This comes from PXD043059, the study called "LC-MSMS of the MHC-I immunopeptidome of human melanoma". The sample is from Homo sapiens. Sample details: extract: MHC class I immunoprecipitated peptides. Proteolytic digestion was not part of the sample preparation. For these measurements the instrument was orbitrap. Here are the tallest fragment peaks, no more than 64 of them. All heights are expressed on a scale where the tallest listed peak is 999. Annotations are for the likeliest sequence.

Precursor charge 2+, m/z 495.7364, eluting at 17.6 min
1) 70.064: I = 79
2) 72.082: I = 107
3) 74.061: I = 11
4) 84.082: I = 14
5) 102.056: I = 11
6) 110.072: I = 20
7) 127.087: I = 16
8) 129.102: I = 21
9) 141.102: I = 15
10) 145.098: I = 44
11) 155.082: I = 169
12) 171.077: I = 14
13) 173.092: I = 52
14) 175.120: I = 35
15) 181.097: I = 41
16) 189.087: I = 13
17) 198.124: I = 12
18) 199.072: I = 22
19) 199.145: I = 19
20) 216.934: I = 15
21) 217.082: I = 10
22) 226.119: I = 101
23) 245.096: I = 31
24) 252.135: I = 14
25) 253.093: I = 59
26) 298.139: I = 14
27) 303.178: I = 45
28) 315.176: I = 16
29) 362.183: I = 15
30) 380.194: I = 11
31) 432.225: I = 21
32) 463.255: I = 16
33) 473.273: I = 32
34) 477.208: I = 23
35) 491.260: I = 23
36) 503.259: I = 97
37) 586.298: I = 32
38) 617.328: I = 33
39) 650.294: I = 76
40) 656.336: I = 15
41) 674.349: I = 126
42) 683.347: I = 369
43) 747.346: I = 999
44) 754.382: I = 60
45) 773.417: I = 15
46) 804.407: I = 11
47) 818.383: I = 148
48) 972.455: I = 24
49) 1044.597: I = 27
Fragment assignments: y1 +R (175.120); y2 +Q (303.178); y3 +E (432.225); y4 +A (503.259); y4++ (252.135); y5 +M(ox) (650.294); y6 +P (747.346); y7 +A (818.383); b2 +AT (173.092); y5-CH4SO (586.298); y6-CH4SO (683.347); y7-CH4SO (754.382); b2-H2O (155.082); b3-H2O (226.119); a2 (145.098); internal PM(ox) (245.096); imm(P) (70.064); imm(T) (74.061); imm(E) (102.056)
Candidate: ATAPM(ox)AEQR
Estimated probability: 99%
Chemical formula: C39H67N13O15S; Calculated monoisotopic mass: 989.4600 Da; Precursor error: -1.8 ppm; Explained intensity: 75%; Bonds covered: 7 of 8; Protein's organism: Homo sapiens; Neutral mass: 989.458 Da; Residues whose order the peaks leave open: A1-T2